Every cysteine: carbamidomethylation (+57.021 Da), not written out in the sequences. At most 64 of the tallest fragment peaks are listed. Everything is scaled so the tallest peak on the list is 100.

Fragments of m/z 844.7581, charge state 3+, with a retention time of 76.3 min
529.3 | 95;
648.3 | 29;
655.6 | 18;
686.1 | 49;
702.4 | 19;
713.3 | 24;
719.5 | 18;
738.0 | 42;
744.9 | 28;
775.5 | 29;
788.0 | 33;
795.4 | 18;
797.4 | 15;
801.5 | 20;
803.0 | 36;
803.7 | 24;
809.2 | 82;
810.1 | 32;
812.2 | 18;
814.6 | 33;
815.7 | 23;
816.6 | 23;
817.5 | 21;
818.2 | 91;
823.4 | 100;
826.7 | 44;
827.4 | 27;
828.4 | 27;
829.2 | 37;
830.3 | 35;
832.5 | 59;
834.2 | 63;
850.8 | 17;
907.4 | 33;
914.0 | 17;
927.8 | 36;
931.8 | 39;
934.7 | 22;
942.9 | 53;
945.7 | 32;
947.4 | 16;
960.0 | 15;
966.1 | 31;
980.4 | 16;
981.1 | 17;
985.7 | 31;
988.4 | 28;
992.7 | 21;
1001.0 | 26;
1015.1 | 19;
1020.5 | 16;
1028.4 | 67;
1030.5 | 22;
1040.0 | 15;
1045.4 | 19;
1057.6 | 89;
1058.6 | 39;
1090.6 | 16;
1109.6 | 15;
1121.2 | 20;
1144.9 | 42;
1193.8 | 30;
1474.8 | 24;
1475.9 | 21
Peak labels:
  775.5 y(8)
  832.5 y(9)
  1057.6 y(12)
  803.7 y(18)^2
  931.8 y(21)^2
  1045.4 y(23)^2
  814.6 b(8)
  927.8 b(9)
  1090.6 b(10)
  1109.6 b(24)^2
  1193.8 b(26)^2
  1001.0 b(22)-H2O^2
  1058.6 y(12) M+1
Peptide: VCSPIISGLYQ(+0.98)GAGAPGAGGFGAQAPK
Probability correct: 40%
Competing matches: VCSPIISGLYQGAGAPGAGGFGAQAPK as its M+1 isotope, probability 35%
Neutral mass: 2531.252 Da

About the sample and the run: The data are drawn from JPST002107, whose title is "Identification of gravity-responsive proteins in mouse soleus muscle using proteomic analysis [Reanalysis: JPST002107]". The origin of the sample is Mus musculus. Peptides were produced with trypsin as the protease. MS2 spectra: CID, acquired on LTQ Orbitrap Elite. MS2 resolution: low (0.5 m/z tolerance).